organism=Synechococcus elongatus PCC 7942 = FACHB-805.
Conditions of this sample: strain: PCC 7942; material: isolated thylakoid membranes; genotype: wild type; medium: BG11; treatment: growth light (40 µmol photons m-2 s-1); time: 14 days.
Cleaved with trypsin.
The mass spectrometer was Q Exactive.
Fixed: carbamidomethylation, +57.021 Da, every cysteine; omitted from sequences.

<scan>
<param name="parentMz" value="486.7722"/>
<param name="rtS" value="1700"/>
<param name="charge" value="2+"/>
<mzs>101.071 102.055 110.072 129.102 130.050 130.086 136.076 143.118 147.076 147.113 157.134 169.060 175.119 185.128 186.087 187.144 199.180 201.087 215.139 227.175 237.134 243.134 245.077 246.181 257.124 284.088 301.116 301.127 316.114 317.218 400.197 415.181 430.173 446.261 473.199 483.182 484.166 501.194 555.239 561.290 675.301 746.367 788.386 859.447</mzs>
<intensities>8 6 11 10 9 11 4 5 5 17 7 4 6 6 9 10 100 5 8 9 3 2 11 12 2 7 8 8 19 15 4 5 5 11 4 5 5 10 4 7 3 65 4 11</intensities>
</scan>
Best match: LIGQDEAVK
How sure: 0.99
Modified residues: none
Formula: C42H73N11O15
Precursor mass error: +1.1 ppm
Matched intensity: 70%
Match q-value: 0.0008
Neutral mass: 971.530 Da
Residues whose order the peaks leave open: G3-Q4
Peak labels: 147.113 = y1 | 246.181 = y2 | 317.218 = y3 | 446.261 = y4 | 561.290 = y5 | 746.367 = y7 | 859.447 = y8 | 227.175 = b2 | 129.102 = y1-H2O | 130.086 = y1-NH3 | 199.180 = a2 | 186.087 = GQ internal | 201.087 = EA internal | 245.077 = DE internal | 301.116 = GQD internal | 316.114 = DEA internal | 415.181 = DEAV internal | 101.071 = immonium Q | 102.055 = immonium E